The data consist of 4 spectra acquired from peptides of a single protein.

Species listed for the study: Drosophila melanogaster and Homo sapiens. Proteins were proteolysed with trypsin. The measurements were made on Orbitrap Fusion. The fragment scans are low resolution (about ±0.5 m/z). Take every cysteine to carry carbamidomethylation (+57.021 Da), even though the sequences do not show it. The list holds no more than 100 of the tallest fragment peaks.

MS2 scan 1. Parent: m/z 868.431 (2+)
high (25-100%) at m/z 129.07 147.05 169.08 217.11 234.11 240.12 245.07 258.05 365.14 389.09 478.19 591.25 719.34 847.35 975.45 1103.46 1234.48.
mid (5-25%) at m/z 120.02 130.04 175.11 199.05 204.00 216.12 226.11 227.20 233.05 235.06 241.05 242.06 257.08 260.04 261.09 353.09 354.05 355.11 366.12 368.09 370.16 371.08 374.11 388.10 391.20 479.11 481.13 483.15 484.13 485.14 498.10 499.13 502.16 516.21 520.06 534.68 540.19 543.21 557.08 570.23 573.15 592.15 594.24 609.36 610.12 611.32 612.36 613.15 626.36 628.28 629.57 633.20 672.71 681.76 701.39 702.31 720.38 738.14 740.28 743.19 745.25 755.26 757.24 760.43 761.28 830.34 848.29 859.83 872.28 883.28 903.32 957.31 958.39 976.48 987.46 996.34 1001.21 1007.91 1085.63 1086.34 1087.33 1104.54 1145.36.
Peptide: LMEQMQQQQLLMSK (confidence 0.99)
Interpreted peaks: 147.05 = y1; 234.11 = y2; 365.14 = y3; 478.19 = y4; 591.25 = y5; 719.34 = y6; 847.35 = y7; 975.45 = y8; 1103.46 = y9; 1234.48 = y10; 681.76 = y11(2+); 245.07 = b2; 374.11 = b3; 502.16 = b4; 633.20 = b5; 761.28 = b6; 1145.36 = b9; 129.07 = y1-H2O; 702.31 = y6-NH3; 830.34 = y7-NH3; 957.31 = y8-H2O; 958.39 = y8-NH3; 543.21 = y9-H2O(2+); 484.13 = b4-H2O; 743.19 = b6-H2O; 872.28 = b7-NH3; 217.11 = a2; 366.12 = y3+i; 479.11 = y4+i; 720.38 = y6+i; 848.29 = y7+i; 976.48 = y8+i; 1104.54 = y9+i

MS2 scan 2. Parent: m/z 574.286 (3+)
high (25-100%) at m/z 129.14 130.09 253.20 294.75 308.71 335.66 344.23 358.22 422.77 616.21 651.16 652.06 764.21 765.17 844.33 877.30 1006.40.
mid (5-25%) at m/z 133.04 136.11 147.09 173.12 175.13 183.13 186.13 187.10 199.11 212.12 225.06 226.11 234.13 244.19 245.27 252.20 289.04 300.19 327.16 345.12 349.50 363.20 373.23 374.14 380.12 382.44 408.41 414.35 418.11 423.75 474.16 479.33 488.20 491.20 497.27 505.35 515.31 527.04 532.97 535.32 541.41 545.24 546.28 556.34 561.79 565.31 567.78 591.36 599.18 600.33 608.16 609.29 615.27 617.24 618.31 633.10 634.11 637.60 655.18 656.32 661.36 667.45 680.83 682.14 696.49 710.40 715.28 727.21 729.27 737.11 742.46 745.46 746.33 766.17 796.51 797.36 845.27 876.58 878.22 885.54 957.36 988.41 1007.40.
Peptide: VHHNQVEIICQESK (confidence 0.99)
Interpreted peaks: 147.09 = y1; 234.13 = y2; 491.20 = y4; 651.16 = y5; 764.21 = y6; 877.30 = y7; 1006.40 = y8; 488.20 = b4; 616.21 = b5; 308.71 = b5(2+); 715.28 = b6; 358.22 = b6(2+); 844.33 = b7; 422.77 = b7(2+); 957.36 = b8; 479.33 = b8(2+); 474.16 = y4-NH3; 634.11 = y5-NH3; 599.18 = b5-NH3; 652.06 = y5+i; 765.17 = y6+i; 845.27 = b7+i; 878.22 = y7+i; 1007.40 = y8+i

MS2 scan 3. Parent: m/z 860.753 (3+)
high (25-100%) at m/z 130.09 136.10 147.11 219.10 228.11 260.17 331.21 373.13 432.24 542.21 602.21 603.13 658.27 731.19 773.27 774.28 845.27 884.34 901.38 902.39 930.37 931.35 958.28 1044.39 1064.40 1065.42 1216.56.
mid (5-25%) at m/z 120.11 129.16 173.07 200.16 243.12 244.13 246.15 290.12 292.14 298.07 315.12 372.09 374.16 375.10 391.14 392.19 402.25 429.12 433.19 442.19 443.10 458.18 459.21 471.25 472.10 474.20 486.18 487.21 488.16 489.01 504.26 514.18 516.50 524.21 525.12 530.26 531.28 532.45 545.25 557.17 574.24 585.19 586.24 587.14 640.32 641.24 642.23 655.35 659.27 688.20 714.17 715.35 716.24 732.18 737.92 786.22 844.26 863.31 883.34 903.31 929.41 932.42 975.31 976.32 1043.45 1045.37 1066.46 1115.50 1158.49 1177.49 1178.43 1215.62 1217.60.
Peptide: MQDNLEMIGGSLNLYQDQQAALK (confidence 0.99)
Interpreted peaks: 147.11 = y1; 260.17 = y2; 331.21 = y3; 402.25 = y4; 530.26 = y5; 658.27 = y6; 773.27 = y7; 901.38 = y8; 1064.40 = y9; 1177.49 = y10; 489.01 = b4; 602.21 = b5; 731.19 = b6; 975.31 = b8; 243.12 = y2-NH3; 640.32 = y6-H2O; 884.34 = y8-NH3; 472.10 = b4-NH3; 585.19 = b5-NH3; 714.17 = b6-NH3; 844.26 = b7-H2O; 845.27 = b7-NH3; 574.24 = a5; 136.10 = imm Y; 659.27 = y6+i; 715.35 = b6-NH3+i; 732.18 = b6+i; 774.28 = y7+i; 902.39 = y8+i; 976.32 = b8+i; 1065.42 = y9+i; 1178.43 = y10+i

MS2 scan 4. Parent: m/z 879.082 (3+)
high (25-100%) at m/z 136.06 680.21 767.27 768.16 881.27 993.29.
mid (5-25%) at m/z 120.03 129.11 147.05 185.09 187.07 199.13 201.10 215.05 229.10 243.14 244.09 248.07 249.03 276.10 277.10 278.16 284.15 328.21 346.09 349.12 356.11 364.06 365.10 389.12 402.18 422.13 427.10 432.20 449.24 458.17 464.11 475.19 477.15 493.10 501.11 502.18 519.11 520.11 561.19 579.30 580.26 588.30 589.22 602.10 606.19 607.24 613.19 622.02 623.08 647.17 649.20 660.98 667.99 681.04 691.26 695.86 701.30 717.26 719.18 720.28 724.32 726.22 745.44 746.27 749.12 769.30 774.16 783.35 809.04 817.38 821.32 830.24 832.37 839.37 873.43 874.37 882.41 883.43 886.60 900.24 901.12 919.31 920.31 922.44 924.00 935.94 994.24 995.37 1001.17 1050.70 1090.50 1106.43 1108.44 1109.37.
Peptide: ISYLELYNEELCDLLSTDDTTK (confidence 0.99)
Interpreted peaks: 147.05 = y1; 248.07 = y2; 349.12 = y3; 464.11 = y4; 579.30 = y5; 680.21 = y6; 767.27 = y7; 993.29 = y9; 1108.44 = y10; 201.10 = b2; 364.06 = b3; 477.15 = b4; 606.19 = b5; 561.19 = y5-H2O; 346.09 = b3-H2O; 701.30 = b6-H2O; 449.24 = a4; 136.06 = imm Y; 681.04 = y6+i; 768.16 = y7+i; 994.24 = y9+i; 1109.37 = y10+i

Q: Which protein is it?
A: Kinesin-like protein Klp61F (Klp61F, P46863, Drosophila melanogaster).

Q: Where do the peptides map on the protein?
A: ISYLELYNEELCDLLSTDDTTK (156-177), MQDNLEMIGGSLNLYQDQQAALK (542-564), LMEQMQQQQLLMSK (629-642), VHHNQVEIICQESK (835-848).

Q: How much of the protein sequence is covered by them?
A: The sequence coverage is 73 of 1066 residues, equal to 7%.